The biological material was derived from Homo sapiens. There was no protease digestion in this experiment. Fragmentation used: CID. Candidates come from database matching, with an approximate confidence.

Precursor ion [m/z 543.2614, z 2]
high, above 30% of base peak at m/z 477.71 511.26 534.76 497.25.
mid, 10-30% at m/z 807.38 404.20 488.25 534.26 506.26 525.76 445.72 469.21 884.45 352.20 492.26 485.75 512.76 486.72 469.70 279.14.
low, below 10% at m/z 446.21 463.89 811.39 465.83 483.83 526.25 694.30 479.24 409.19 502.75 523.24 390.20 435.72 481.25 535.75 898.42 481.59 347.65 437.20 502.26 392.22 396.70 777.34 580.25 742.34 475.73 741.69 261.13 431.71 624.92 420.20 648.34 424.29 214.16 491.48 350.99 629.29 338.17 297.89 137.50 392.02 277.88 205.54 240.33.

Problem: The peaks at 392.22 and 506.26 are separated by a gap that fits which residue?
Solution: The two peaks differ by 114.04; this matches asparagine (N), residue mass 114.04.

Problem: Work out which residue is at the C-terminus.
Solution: L/I, that is, leucine or isoleucine.

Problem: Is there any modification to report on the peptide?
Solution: Yes, namely oxidation on M8.

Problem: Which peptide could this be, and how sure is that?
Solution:
- DRHNGNIM(+15.99)L - near certain, 99%

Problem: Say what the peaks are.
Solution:
  477.71 b8²⁺
  511.26 precursor-CH4SO²⁺
  807.38 b7
  404.20 b7²⁺
  488.25 y4-H2O
  534.26 precursor-H2O²⁺
  506.26 y4
  469.21 b8-NH3²⁺
  485.75 y8²⁺
  279.14 y2
  694.30 b6
  409.19 b3
  523.24 b4
  347.65 b6²⁺
  392.22 y3
  580.25 b5
  261.13 y2-H2O

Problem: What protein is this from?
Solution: Putative phosphatidylinositol 4-kinase alpha-like protein P2 (PI4KAP2, A4QPH2), residues 444 to 452 (other genes whose proteins hold it: 1).

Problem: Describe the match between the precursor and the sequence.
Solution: Against the calculated m/z of 543.2615, the error is -0.1 ppm.

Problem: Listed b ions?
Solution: b3, b4, b5, b6, b7 and b8.

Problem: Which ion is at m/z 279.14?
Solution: m/z 279.14 is assigned as y2, that is, the last 2 residues (ML), charge 1+.